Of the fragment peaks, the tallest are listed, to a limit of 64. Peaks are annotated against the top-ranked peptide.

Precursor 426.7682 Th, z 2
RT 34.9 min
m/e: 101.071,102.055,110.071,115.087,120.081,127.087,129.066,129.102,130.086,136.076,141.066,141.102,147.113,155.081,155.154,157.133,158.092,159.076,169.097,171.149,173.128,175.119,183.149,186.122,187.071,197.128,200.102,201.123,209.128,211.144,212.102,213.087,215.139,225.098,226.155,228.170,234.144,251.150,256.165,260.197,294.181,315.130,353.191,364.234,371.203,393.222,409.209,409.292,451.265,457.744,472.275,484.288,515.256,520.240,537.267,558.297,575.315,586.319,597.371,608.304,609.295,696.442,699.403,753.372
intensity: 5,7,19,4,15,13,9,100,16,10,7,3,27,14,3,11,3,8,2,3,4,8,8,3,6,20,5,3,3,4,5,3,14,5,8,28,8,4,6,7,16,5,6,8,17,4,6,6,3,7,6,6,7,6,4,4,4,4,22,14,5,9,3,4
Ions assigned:
m/z 110.07: imm(H)
m/z 129.10: a1
m/z 130.09: y1-NH3
m/z 147.11: y1
m/z 225.10: internal HS
m/z 228.17: a2
m/z 234.14: y2
m/z 251.15: internal IH
m/z 256.17: b2
m/z 353.19: y3-H2O
m/z 364.23: internal IIH
m/z 371.20: y3
m/z 451.27: internal IIHS
m/z 484.29: y4
m/z 597.37: y5
m/z 696.44: y6
Peptide: (cam)-VVIIHSK
Match probability: 0.90
Modifications: carbamidomethylation on the N-terminus
Formula: C39H69N11O10
Precursor mass error: -1.2 ppm
Backbone bonds with an ion: 6 of 6
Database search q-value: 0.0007
Taxon: Chlorella vulgaris
Observed mass: 851.522 Da

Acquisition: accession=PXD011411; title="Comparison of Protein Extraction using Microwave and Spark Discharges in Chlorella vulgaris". The sample comes from Chlorella vulgaris. The sample: material: whole cells; treatment: spark discharge; extract: pellet; time: directly processed. The proteins had been digested by trypsin. Acquired on Q Exactive with HCD.